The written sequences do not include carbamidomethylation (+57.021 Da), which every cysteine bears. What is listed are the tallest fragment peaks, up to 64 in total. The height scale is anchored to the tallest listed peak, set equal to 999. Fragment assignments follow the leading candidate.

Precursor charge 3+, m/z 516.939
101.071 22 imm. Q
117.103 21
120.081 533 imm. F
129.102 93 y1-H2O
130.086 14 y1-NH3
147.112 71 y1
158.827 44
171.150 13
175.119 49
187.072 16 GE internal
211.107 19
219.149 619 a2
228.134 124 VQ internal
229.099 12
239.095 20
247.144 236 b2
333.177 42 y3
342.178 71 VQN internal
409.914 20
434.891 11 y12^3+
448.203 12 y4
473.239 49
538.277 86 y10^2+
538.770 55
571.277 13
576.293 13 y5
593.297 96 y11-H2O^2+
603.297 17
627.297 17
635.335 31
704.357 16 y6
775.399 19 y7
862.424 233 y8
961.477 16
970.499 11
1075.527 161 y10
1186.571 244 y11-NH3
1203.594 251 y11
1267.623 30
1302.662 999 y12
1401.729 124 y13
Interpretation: FVVQNVSAQKDGEK
Confidence in the match: 0.99
Modified residues: none | Calculated mass: 1547.7944 Da | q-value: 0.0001 | Organism: Homo sapiens | Precursor neutral mass: 1547.795 Da | Residues whose order the peaks leave open: N5-V6, G12-E13

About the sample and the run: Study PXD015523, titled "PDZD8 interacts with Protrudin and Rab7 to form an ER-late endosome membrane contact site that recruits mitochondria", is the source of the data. Origin (species): Homo sapiens. Enzyme used for proteolysis: trypsin. Spectra were acquired on Q Exactive Plus. Note that fragments of known charge are reported as if singly charged.